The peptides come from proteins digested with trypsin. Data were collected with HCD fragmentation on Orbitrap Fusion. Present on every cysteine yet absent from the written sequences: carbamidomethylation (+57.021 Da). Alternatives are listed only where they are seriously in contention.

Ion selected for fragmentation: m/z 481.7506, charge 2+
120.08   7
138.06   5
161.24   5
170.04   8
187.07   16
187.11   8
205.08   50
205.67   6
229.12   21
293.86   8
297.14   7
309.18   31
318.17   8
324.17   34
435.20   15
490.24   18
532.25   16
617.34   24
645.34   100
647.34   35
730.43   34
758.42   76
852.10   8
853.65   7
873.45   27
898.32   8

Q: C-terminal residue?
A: That is alanine (A).

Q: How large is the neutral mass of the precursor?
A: The expression (m/z − 1.00728) × 2 evaluates to 961.487 Da.

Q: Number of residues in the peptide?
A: Its length is 8 residues.

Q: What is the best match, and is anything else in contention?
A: YRDPILDA (0.99)

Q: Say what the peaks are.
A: 187.07 is y2-H2O, 205.08 is y2, 229.12 is internal LD, 318.17 is y3, 435.20 is b3, 532.25 is b4, 617.34 is a5, 645.34 is b5, 730.43 is a6, 758.42 is b6, 873.45 is b7

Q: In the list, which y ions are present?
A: y2 and y3.